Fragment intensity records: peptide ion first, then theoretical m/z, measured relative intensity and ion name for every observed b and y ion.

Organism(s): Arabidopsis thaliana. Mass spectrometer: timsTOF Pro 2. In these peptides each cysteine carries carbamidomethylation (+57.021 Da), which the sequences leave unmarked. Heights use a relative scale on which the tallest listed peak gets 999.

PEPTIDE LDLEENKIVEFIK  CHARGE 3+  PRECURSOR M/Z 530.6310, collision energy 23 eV
(229.118,978) b2
(560.324,701) y9²⁺
(624.845,708) y10²⁺
(635.376,567) y5
(681.387,708) y11²⁺
(738.901,737) y12²⁺
(748.460,999) y6
(842.425,482) b7
(990.598,673) y8

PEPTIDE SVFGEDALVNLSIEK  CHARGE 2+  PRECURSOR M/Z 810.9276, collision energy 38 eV
(802.467,999) y7
(915.551,770) y8
(918.457,458) b9
(1101.615,812) y10
(1287.679,385) y12

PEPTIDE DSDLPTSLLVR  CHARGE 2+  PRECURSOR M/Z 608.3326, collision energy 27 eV
(318.093,515) b3
(431.177,394) b4
(587.388,296) y5
(688.435,433) y6
(785.488,999) y7
(829.394,326) b8
(898.572,274) y8
(1013.599,270) y9

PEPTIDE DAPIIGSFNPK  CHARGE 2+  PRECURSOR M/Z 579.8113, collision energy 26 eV
(397.208,320) b4
(505.277,884) y4
(592.309,679) y5
(649.330,999) y6
(762.414,999) y7
(875.499,948) y8
(972.551,692) y9

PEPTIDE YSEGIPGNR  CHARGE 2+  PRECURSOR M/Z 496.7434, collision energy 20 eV
(251.103,562) b2
(437.167,406) b4
(443.236,999) y4
(550.251,473) b5
(556.320,614) y5
(613.342,744) y6
(742.384,697) y7
(829.416,817) y8

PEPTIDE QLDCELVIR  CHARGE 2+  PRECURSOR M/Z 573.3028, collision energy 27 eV
(288.203,784) y2
(500.355,715) y4
(629.398,538) y5
(789.429,999) y6
(904.456,830) y7
(1017.540,592) y8

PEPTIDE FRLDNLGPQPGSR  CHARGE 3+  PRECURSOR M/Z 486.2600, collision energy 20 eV
(262.151,489) y2
(321.172,489) y6²⁺
(349.683,575) y7²⁺
(416.225,619) y4
(521.277,497) b9²⁺
(532.288,415) b4
(544.284,593) y5
(569.804,605) b10²⁺
(641.337,342) y6
(646.331,424) b5
(698.358,385) y7
(759.415,597) b6
(816.436,999) b7
(1041.548,350) b9